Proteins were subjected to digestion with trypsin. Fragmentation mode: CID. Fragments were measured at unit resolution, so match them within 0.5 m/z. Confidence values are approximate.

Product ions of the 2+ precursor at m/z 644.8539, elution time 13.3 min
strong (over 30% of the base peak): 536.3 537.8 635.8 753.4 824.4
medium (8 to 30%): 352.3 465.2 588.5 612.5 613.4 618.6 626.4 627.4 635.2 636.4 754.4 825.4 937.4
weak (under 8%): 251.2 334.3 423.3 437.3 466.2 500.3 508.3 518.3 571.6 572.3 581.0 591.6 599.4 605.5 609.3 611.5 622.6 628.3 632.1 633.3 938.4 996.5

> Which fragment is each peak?
- 500.3: y4
- 599.4: y5 +V
- 753.4: y7 +PG
- 824.4: y8 +A
- 937.4: y9 +L
- 537.8: y10²⁺ +H
- 588.5: y11²⁺ +T
- 352.3: b3 +ITH
- 465.2: b4 +L
- 536.3: b5 +A
- 633.3: b6 +P
- 334.3: b3-H2O
- 518.3: b5-H2O
- 996.5: b10-NH3
- 437.3: a4
- 508.3: a5
- 635.8: precursor-H2O²⁺
- 466.2: b4 iso1
- 754.4: y7 iso1
- 825.4: y8 iso1
- 938.4: y9 iso1

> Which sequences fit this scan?
ITHLAPGVSHEK
Certainty: almost certain, 99%
Other possibilities: none in contention

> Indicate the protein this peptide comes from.
CSD domain-containing protein (A0A8W8JDL6), residues 140 to 151; the same sequence is also encoded elsewhere (other genes: 2).